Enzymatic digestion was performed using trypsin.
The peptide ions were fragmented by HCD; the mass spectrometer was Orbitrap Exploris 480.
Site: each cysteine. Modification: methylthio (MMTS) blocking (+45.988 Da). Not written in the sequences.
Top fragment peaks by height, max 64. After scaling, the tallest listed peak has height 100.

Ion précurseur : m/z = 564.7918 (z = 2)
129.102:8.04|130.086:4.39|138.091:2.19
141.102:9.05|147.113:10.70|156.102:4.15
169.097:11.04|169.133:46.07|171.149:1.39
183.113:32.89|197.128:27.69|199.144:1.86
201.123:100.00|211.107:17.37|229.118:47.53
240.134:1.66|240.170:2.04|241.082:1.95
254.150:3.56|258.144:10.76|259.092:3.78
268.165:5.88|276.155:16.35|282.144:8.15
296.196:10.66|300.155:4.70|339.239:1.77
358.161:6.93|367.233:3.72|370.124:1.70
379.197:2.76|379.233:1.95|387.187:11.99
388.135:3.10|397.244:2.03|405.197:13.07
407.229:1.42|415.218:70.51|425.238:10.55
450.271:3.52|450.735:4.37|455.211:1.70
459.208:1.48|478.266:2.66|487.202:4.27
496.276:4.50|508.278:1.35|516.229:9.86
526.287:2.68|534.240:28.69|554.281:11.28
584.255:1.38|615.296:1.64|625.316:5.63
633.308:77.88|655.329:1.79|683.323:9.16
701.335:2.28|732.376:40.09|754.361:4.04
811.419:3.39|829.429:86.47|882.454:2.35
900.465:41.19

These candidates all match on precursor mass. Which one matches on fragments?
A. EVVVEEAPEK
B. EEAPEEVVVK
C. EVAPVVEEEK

C - EVAPVVEEEK. Matched b and y ions: 5 for A, 2 for B and 13 for C.

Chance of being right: 0.99
Ions assigned:
129.10 → y1-H2O+
130.09 → y1-NH3+
141.10 → AP-CO internal
147.11 → y1+
169.10 → AP internal
169.13 → PV-CO internal
171.15 → VV-CO internal
197.13 → PV internal
199.14 → VV internal
201.12 → a2+
211.11 → b2-H2O+
229.12 → b2+
241.08 → EE-H2O internal
258.14 → y2-H2O+
259.09 → EE internal
268.17 → VAP internal
276.16 → y2+
282.14 → b3-H2O+
296.20 → PVV internal
300.16 → b3+
358.16 → VEE internal
367.23 → VAPV internal
370.12 → EEE-H2O internal
379.20 → b4-H2O+
387.19 → y3-H2O+
388.14 → EEE internal
405.20 → y3+
415.22 → y7++
425.24 → PVVE internal
450.74 → y8++
478.27 → b5-H2O+
487.20 → VEEE internal
496.28 → b5+
516.23 → y4-H2O+
534.24 → y4+
554.28 → PVVEE internal
615.30 → y5-H2O+
633.31 → y5+
683.32 → PVVEEE internal
732.38 → y6+
811.42 → y7-H2O+
829.43 → y7+
882.45 → y8-H2O+
900.47 → y8+